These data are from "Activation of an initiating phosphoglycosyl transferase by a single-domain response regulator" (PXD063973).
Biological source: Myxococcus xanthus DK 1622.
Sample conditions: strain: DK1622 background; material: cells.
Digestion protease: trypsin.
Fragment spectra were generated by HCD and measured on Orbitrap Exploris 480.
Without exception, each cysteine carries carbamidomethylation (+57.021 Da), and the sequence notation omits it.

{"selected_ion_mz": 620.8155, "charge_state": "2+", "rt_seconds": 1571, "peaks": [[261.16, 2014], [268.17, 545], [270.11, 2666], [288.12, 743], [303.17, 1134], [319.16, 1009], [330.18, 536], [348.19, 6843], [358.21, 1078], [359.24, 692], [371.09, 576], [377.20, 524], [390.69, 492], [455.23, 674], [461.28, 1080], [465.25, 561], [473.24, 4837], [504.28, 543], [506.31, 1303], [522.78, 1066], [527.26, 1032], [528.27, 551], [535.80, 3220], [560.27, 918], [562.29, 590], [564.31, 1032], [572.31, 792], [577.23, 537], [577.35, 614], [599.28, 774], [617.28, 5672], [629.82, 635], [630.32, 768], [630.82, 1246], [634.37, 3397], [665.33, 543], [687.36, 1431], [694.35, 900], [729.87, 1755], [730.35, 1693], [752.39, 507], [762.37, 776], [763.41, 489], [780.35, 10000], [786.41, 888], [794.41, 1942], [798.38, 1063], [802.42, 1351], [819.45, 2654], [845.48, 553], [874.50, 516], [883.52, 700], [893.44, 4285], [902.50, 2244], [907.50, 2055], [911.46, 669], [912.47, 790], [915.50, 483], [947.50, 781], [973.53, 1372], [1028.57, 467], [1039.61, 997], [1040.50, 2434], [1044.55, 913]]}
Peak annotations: 261.16 is internal-LF, 270.11 is internal-PGN(deam), 319.16 is y3+, 330.18 is b3-H2O+, 348.19 is b3+, 390.69 is y8++, 461.28 is b4+, 473.24 is y5+, 560.27 is y6+, 599.28 is y7-H2O+, 617.28 is y7+, 780.35 is y8+, 893.44 is y9+, 1040.50 is y10+
Putative peptide: SLFLYGSPGN(deam)GK, fairly confident
Modified residues: deamidation on N10
Intensity explained: 45%
Bonds covered: 7 of 11
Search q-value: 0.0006
Measured neutral mass: 1239.616 Da
Order taken from the database: S1-L2, P8-G9, N10-K12